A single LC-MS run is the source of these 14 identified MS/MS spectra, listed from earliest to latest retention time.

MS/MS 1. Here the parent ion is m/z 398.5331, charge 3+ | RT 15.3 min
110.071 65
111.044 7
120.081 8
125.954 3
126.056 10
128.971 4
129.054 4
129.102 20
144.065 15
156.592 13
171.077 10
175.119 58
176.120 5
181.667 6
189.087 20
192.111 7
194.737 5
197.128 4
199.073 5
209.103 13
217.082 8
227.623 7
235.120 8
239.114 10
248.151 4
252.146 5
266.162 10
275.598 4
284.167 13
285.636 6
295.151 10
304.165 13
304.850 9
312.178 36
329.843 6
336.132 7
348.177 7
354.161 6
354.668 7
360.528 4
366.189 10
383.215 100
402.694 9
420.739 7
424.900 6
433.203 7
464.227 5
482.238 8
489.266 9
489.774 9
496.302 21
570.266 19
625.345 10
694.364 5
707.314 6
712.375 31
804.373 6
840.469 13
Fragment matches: 175.119 = y1+ +R; 304.165 = y2+ +E; 433.203 = y3+ +E; 570.266 = y4+ +H; 285.636 = y4++; 707.314 = y5+ +H; 354.161 = y5++; 804.373 = y6+ +P; 402.694 = y6++; 110.071 = Imm-H; 120.081 = Imm-F
Call: NFKPHHEER [0.99]
Mods: none | Elemental formula: C52H76N18O15 | Monoisotopic mass: 1192.5738 Da | Taxon: Mycobacterium tuberculosis
Likely co-fragmented peptide: DTHKSEIAHR, 3+, precursor 398.54. Ions: 217.082 = b2+; 312.178 = y2+; 383.215 = y3+; 482.238 = b4+; 496.302 = y4+; 625.345 = y5+; 712.375 = y6+; 840.469 = y7+

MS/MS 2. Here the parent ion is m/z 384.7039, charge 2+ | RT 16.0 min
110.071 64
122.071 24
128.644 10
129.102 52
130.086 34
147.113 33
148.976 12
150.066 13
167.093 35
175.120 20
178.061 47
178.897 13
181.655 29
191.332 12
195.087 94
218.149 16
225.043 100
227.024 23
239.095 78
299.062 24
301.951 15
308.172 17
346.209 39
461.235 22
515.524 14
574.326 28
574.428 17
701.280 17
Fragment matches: 147.113 = y1+ +K; 218.149 = y2+ +A; 346.209 = y4+ +AG; 461.235 = y5+ +D; 195.087 = b2+ +GH; 308.172 = b3+ +L; 129.102 = y1-H2O+; 130.086 = y1-NH3+; 167.093 = a2+; 110.071 = Imm-H
Call: GHLDAGAK [0.99]
Mods: none | Elemental formula: C32H53N11O11 | Monoisotopic mass: 767.3926 Da | Taxon: Mycobacterium tuberculosis

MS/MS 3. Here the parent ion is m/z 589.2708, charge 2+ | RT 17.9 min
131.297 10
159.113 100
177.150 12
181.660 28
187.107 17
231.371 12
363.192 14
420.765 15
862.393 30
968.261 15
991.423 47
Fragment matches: 363.192 = y3+ +SEK; 862.393 = y8+; 991.423 = y9+ +E; 187.107 = b2+ +SV; 159.113 = a2+
Call: SVEGADQQSEK [0.90]
Mods: none | Elemental formula: C46H76N14O22 | Monoisotopic mass: 1176.5259 Da | Taxon: Mycobacterium tuberculosis

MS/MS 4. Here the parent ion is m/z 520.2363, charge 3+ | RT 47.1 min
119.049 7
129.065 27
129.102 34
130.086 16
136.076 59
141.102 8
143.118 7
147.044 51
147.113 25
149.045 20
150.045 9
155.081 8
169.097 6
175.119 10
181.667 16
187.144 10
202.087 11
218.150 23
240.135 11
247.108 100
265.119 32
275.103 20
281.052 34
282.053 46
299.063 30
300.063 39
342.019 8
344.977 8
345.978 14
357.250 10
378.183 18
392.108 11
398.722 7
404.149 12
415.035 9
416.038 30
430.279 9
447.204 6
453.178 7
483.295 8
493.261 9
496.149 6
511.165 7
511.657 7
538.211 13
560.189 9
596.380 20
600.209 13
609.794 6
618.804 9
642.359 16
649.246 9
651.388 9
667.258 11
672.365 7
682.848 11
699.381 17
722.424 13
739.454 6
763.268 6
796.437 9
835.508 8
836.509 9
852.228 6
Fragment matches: 175.119 = y1+ +R; 430.279 = y4+ +GVV; 642.359 = y6+ +PD; 699.381 = y7+ +G; 796.437 = y8+ +P; 398.722 = y8++; 453.178 = b4+; 600.209 = b5+ +M(+15.99); 763.268 = b6+ +Y; 136.076 = Imm-Y
Call: AHDEM(+15.99)YPGPDGVVR [0.90]
Mods: oxidation on M5 | Elemental formula: C66H99N19O23S | Monoisotopic mass: 1557.6882 Da | Taxon: Mycobacterium tuberculosis

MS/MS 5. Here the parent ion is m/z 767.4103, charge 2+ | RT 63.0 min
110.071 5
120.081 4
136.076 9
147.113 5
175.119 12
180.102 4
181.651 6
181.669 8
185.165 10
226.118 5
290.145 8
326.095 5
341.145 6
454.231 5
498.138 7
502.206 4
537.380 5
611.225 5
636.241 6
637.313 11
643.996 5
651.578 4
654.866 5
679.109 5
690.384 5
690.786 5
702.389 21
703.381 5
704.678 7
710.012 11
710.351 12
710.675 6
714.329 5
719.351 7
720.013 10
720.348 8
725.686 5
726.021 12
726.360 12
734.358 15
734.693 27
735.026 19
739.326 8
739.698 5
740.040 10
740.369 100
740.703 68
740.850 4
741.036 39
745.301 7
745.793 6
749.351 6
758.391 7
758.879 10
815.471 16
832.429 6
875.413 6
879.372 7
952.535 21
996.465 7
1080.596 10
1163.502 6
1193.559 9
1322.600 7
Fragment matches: 175.119 = y1+ +R; 702.389 = y6+; 815.471 = y7+ +L; 952.535 = y8+ +H; 1080.596 = y9+ +Q; 654.866 = y11++ +DL; 690.384 = y12++ +A; 226.118 = b3+ +GPA; 341.145 = b4+ +D; 454.231 = b5+ +L; 719.351 = b7+ +QH; 832.429 = b8+ +L; 758.391 = p-H2O++; 110.071 = Imm-H
Call: GPADLQHLSQAQLR [0.99]
Mods: none | Elemental formula: C65H108N22O21 | Monoisotopic mass: 1532.8059 Da | Taxon: Mycobacterium tuberculosis

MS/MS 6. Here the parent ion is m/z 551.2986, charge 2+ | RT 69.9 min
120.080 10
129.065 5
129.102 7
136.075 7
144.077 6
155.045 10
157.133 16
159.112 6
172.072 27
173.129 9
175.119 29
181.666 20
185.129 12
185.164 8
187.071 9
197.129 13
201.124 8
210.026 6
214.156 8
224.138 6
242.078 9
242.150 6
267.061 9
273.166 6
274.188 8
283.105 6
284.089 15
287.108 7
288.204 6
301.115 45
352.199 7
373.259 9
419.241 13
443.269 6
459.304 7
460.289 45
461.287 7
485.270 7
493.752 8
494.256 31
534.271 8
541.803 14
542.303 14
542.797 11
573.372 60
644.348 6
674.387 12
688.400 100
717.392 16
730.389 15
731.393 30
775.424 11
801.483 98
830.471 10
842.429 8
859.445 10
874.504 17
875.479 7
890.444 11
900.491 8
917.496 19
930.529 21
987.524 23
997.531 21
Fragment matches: 175.119 = y1+ +R; 274.188 = y2+ +V; 373.259 = y3+ +V; 460.289 = y4+ +S; 573.372 = y5+ +I; 688.400 = y6+ +D; 801.483 = y7+ +L; 930.529 = y8+ +E; 172.072 = b2+ +NG; 301.115 = b3+ +E; 485.270 = y9-H2O++; 155.045 = b2-NH3+; 283.105 = b3-H2O+; 284.089 = b3-NH3+; 144.077 = a2+; 173.129 = IS-CO internal; 187.071 = GE internal; 201.124 = IS internal
Call: NGELDISVVR [0.99]
Mods: none | Elemental formula: C46H80N14O17 | Monoisotopic mass: 1100.5826 Da | Taxon: Mycobacterium tuberculosis

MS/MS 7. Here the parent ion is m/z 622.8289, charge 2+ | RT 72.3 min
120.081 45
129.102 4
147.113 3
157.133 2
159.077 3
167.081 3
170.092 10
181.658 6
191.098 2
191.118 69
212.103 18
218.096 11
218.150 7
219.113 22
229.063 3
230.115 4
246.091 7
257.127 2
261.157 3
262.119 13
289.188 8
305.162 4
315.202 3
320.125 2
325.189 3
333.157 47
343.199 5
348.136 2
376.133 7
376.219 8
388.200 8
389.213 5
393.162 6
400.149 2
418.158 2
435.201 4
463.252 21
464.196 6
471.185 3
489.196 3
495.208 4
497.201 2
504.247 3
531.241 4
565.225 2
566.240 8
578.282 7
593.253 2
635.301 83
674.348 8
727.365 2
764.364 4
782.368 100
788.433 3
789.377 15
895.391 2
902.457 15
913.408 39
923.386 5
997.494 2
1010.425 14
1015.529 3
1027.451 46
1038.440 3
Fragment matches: 147.113 = y1+ +K; 261.157 = y2+ +N; 389.213 = y4+ +GA; 504.247 = y5+ +D; 674.348 = y7+ +GL; 789.377 = y8+ +D; 902.457 = y9+ +L; 1015.529 = y10+ +L; 159.077 = b2+ +AS; 230.115 = b3+ +A; 343.199 = b4+ +L; 129.102 = y1-H2O+; 212.103 = b3-H2O+; 325.189 = b4-H2O+; 315.202 = a4+
Call: ASALLDGLDGANK [0.90]
Mods: none | Elemental formula: C52H89N15O20 | Monoisotopic mass: 1243.6408 Da | Taxon: Mycobacterium tuberculosis
Likely co-fragmented peptide: AFNMFGDSSAAK, 2+, precursor 623.28. Ions: 218.150 = y2+; 219.113 = b2+; 289.188 = y3+; 333.157 = b3+; 376.219 = y4+; 463.252 = y5+; 464.196 = b4+; 578.282 = y6+; 635.301 = y7+; 782.368 = y8+; 913.408 = y9+; 1027.451 = y10+

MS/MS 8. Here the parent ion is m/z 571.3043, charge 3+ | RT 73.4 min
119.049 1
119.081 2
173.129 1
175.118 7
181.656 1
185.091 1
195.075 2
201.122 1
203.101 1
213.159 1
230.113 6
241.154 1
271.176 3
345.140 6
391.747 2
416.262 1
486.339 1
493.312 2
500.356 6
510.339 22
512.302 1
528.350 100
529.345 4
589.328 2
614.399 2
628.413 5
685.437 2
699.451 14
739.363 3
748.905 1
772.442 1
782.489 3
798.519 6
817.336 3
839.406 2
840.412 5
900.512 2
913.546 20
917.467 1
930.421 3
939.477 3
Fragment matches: 175.118 = y1+ +R; 486.339 = y4+ +LVV; 614.399 = y5+ +Q; 685.437 = y6+ +A; 782.489 = y7+ +P; 391.747 = y7++; 817.336 = b7+; 930.421 = b8+ +L
Call: DTGEREELPAQLVVR [0.90]
Mods: none | Elemental formula: C72H122N22O26 | Monoisotopic mass: 1710.8901 Da | Taxon: Mycobacterium tuberculosis
Likely co-fragmented peptide: TQDVAVLQLR, 2+, precursor 571.83. Ions: 230.113 = b2+; 345.140 = b3+; 416.262 = y3+; 529.345 = y4+; 628.413 = y5+; 699.451 = y6+; 798.519 = y7+; 913.546 = y8+

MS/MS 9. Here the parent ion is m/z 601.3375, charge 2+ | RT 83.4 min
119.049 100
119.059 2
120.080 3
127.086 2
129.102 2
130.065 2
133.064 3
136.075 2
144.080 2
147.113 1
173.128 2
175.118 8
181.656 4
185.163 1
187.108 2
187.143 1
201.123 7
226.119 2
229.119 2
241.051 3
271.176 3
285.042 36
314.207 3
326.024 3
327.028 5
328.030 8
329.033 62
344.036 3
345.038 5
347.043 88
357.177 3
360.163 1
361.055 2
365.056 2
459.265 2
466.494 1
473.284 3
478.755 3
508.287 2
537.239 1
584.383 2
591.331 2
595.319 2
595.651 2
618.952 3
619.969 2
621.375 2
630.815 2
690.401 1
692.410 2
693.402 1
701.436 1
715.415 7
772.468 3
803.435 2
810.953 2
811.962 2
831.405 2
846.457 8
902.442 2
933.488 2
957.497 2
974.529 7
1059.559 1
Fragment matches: 175.118 = y1+ +R; 508.287 = y4+ +SFV; 621.375 = y5+ +L; 692.410 = y6+ +A; 459.265 = y8++ +PQ; 974.529 = y9+ +G; 803.435 = y7-NH3+; 957.497 = y9-NH3+; 120.080 = Imm-F
Call: LNGPQALSFVR [0.90]
Mods: none | Elemental formula: C54H88N16O15 | Monoisotopic mass: 1200.6615 Da | Taxon: Mycobacterium tuberculosis

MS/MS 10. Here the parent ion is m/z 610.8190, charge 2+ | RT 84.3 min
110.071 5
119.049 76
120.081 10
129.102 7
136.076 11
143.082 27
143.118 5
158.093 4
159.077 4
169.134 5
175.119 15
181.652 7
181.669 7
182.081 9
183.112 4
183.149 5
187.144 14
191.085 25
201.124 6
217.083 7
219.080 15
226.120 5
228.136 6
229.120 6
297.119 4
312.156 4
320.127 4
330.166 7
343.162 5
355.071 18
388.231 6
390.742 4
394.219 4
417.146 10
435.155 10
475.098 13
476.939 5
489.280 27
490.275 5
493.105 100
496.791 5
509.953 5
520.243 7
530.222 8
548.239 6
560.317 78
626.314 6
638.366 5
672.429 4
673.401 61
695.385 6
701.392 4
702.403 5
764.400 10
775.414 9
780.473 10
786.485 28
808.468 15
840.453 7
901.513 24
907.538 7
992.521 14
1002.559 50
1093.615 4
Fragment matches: 175.119 = y1+ +R; 388.231 = y4+ +AAA; 489.280 = y5+ +T; 560.317 = y6+ +A; 673.401 = y7+ +L; 786.485 = y8+ +L; 901.513 = y9+ +D; 1002.559 = y10+ +T; 219.080 = b2+ +SM; 320.127 = b3+ +T; 435.155 = b4+ +D; 548.239 = b5+ +L; 158.093 = y1-NH3+; 417.146 = b4-H2O+; 191.085 = a2+; 520.243 = a5+; 143.082 = AA internal; 201.124 = DL-CO internal; 217.083 = TD internal; 229.120 = DL internal; 312.156 = TDL-H2O internal; 330.166 = TDL internal
Call: SMTDLLATAAAR [0.99]
Mods: none | Elemental formula: C50H89N15O18S | Monoisotopic mass: 1219.6231 Da | Taxon: Mycobacterium tuberculosis

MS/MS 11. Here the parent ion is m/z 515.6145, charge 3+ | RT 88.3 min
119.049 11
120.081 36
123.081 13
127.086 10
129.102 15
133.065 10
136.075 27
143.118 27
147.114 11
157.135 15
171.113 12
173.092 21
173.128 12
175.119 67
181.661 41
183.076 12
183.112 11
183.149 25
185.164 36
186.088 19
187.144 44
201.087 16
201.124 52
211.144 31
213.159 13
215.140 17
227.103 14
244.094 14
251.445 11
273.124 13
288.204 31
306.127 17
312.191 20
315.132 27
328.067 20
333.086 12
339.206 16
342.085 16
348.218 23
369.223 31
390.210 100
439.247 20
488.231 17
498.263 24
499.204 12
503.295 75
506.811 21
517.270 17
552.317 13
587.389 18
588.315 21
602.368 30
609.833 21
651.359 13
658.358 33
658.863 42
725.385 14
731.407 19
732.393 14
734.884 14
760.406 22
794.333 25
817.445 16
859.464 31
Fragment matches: 175.119 = y1+ +R; 390.210 = y4+ +GSA; 503.295 = y5+ +I; 602.368 = y6+ +V; 731.407 = y7+ +E; 859.464 = y9+ +GA; 651.359 = y13++; 725.385 = b8-H2O+
Call: AATTDLLGAEVIGSAR [0.90]
Mods: none | Elemental formula: C65H113N19O24 | Monoisotopic mass: 1543.8206 Da | Taxon: Mycobacterium tuberculosis

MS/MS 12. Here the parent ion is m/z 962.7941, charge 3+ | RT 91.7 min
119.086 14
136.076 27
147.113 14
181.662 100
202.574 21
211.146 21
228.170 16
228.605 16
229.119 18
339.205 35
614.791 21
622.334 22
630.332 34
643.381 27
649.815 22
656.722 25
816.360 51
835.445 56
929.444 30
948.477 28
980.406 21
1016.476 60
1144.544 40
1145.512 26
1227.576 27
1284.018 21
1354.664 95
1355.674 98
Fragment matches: 147.113 = y1+ +K; 816.360 = y7+; 929.444 = y8+ +L; 1016.476 = y9+ +S; 1144.544 = y10+ +Q; 1354.664 = y12+ +PL; 622.334 = b7+; 835.445 = b9+ +NV; 1227.576 = b13+; 649.815 = b14++ +A; 211.146 = PL internal; 339.205 = PLQ internal; 136.076 = Imm-Y; 1355.674 = y12+ M+1
Call: GTGGHIVNVSSM(+15.99)AAYAPLQSLSAYC(+57.02)TSK [0.90]
Mods: oxidation on M12 and carbamidomethylation on C25 | Elemental formula: C123H196N34O42S2 | Monoisotopic mass: 2885.3688 Da | Taxon: Mycobacterium tuberculosis

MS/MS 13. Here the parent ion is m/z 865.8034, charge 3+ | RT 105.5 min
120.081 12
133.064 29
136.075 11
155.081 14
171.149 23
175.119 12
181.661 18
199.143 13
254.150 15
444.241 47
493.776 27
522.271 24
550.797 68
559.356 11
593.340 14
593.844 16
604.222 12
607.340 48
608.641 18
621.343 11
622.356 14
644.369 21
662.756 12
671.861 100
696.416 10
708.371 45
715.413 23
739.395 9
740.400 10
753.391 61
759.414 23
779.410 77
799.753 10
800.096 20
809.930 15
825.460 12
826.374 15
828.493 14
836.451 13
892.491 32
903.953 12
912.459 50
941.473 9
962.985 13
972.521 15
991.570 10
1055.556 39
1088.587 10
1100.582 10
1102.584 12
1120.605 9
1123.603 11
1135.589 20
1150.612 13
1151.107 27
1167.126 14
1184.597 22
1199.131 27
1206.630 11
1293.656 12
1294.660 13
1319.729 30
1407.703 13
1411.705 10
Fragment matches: 175.119 = y1+ +R; 522.271 = y4+ +VM(+15.99)T; 621.343 = y5+ +V; 708.371 = y6+ +S; 779.410 = y7+ +A; 892.491 = y8+ +L; 1055.556 = y9+ +Y; 1184.597 = y10+ +E; 1150.612 = y21++; 1199.131 = y22++ +P; 799.753 = y22+++; 199.143 = b2+ +VV; 644.369 = y6-CH4SO+; 715.413 = y7-CH4SO+; 828.493 = y8-CH4SO+; 1120.605 = y10-CH4SO+; 171.149 = a2+; 136.075 = Imm-Y; 1151.107 = y21++ M+1
Call: VVPPGTGIVHQVNIEYLASVVM(+15.99)TR [0.90]
Mods: oxidation on M22 | Elemental formula: C116H191N31O34S | Monoisotopic mass: 2594.3890 Da | Taxon: Mycobacterium tuberculosis

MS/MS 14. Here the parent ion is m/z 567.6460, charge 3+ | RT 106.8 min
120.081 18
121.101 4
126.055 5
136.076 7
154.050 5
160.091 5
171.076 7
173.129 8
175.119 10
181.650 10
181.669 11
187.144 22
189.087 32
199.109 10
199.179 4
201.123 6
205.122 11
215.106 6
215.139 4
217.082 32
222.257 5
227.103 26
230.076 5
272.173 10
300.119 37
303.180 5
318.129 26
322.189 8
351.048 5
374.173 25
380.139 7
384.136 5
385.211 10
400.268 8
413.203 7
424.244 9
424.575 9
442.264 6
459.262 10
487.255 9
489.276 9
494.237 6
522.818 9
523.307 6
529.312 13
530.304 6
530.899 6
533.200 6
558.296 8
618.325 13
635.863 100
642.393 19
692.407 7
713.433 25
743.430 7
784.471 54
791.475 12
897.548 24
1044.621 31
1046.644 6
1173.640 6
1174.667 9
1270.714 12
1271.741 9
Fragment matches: 175.119 = y1+ +R; 272.173 = y2+ +P; 400.268 = y3+ +K; 529.312 = y4+ +E; 642.393 = y5+ +L; 713.433 = y6+ +A; 784.471 = y7+ +A; 897.548 = y8+ +L; 1044.621 = y9+ +F; 522.818 = y9++; 1270.714 = y11+ +PE; 635.863 = y11++; 692.407 = y12++ +I; 217.082 = b2+ +SE; 318.129 = b3+ +T; 300.119 = b3-H2O+; 413.203 = b4-H2O+; 189.087 = a2+; 187.144 = TI-CO internal; 199.109 = PE-CO internal; 215.139 = TI internal; 227.103 = PE internal; 374.173 = PEF internal; 385.211 = AALE internal; 442.264 = ALEK internal; 487.255 = IPEF internal; 558.296 = PEFLA internal; 120.081 = Imm-F
Call: SETIPEFLAALEKPR [0.99]
Mods: none | Elemental formula: C77H125N19O24 | Monoisotopic mass: 1699.9145 Da | Taxon: Mycobacterium tuberculosis

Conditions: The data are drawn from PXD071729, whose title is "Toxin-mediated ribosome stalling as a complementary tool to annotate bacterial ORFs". The sample analysed here came from Mycobacterium tuberculosis H37Rv. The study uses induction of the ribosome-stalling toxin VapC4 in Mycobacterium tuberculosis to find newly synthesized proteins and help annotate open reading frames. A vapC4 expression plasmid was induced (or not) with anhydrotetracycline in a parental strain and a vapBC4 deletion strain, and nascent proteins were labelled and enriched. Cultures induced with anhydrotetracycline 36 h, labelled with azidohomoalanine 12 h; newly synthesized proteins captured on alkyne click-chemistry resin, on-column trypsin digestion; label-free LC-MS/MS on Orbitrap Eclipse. Digest: trypsin. Mass spectrometer used: Orbitrap Eclipse.